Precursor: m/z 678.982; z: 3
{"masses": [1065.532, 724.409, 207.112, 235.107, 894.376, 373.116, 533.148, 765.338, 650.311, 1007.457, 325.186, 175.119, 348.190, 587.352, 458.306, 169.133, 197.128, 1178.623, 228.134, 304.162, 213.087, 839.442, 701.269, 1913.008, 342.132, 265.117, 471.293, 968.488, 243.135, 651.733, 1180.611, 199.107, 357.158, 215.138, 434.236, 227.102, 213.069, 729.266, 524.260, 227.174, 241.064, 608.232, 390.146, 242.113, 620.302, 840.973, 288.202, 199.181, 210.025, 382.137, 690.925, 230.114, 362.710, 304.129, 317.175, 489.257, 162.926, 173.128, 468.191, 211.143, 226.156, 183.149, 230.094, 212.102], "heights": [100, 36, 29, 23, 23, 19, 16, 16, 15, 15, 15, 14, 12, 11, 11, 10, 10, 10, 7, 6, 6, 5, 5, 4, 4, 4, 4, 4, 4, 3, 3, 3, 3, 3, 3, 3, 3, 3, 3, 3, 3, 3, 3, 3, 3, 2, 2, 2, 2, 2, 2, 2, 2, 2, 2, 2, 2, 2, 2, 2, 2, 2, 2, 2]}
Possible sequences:
#1 C(+57.02)PDC(+57.02)PVQLPEDHEAVLR: 99%
Modified residues: carbamidomethylation on C1 and carbamidomethylation on C4
Chemical formula: C85H135N25O29S2
Intensity explained: 59%
Cleavages seen: 12 of 16
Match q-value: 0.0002
Observed mass: 2033.924 Da
Order not fixed by the main ion series: C1-D3, P5-V6, A14-V15
Fragment matches: 169.133 = internal PV-CO, 175.119 = y1, 183.149 = internal LP-CO, 197.128 = internal PV, 199.107 = internal PE-CO, 211.143 = internal LP, 213.087 = internal PD, 227.102 = internal PE, 228.134 = internal VQ, 230.094 = a2, 288.202 = y2, 325.186 = internal PVQ, 342.132 = internal PED, 357.158 = internal C(+57.02)PV, 362.710 = y6 2+, 373.116 = b3, 382.137 = internal EDH, 458.306 = y4, 524.260 = y9-H2O 2+, 533.148 = b4, 587.352 = y5, 608.232 = internal PEDHE, 724.409 = y6, 729.266 = b6, 839.442 = y7, 968.488 = y8, 1065.532 = y9, 1178.623 = y10

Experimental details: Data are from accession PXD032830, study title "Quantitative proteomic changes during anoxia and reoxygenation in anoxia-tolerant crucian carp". The study asks how the proteome of the anoxia-tolerant crucian carp responds to anoxia and reoxygenation. Brain, heart and liver from fish kept in normoxia, five days of anoxia, or five days of anoxia plus one day of reoxygenation (six fish per group) were analysed by label-free proteomics. Tissue lysis, acetone precipitation, reduction and alkylation, trypsin digestion, ZipTip C18 cleanup; nano-LC on a 50 cm PepMap C18 column with a Q Exactive, data-dependent top-10 HCD, label-free quantification. Recorded for this sample: organism: Carassius carassius. The proteins underwent trypsin digestion. The data come from Q Exactive.